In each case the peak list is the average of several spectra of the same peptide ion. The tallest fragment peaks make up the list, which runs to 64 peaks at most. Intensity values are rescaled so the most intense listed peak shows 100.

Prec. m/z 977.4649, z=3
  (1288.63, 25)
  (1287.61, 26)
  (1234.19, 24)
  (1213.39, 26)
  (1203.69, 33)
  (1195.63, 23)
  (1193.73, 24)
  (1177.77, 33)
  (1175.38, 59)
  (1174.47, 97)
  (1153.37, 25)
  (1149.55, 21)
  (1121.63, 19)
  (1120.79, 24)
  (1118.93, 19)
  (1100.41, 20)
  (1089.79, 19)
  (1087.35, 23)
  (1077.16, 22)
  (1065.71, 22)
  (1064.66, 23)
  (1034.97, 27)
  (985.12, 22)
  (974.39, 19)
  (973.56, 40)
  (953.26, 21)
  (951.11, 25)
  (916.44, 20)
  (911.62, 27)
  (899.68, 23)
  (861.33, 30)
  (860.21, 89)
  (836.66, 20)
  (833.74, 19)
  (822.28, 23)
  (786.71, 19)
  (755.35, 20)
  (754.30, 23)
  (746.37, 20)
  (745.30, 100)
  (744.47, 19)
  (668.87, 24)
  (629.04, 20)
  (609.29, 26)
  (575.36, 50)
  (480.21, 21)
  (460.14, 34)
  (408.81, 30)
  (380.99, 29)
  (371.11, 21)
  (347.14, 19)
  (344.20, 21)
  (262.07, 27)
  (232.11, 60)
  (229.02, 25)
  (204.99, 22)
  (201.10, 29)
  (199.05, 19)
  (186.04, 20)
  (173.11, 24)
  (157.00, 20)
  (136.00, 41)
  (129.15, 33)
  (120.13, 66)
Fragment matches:
232.11,y2
347.14,y3
460.14,y4
575.36,y5
745.30,y7
860.21,y8
973.56,y9
1087.35,y10
1174.47,y11
1287.61,y12
204.99,b2
262.07,b3
609.29,b6
916.44,b9
786.71,b15 2+
822.28,b16 2+
157.00,y1-H2O
754.30,b7-H2O
480.21,a5
120.13,immonium F
136.00,immonium Y
746.37,y7 M+1
861.33,y8 M+1
974.39,y9 M+1
1175.38,y11 M+1
1288.63,y12 M+1
Peptide: GFGFVTYGSAQEVN(+0.98)NAISNLDGIDLDGR
Posterior probability: 40%
Next best: GFGFVTYGSAQ(+0.98)EVNNAISNLDGIDLDGR - 30%; GFGFVTYGSAQEVNN(+0.98)AISNLDGIDLDGR - 25%
Too few site-determining ions to place the modification firmly.

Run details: Sample organism: Zea mays. Which fragmentation method? HCD. Expect fragment mass errors of up to 0.5 m/z.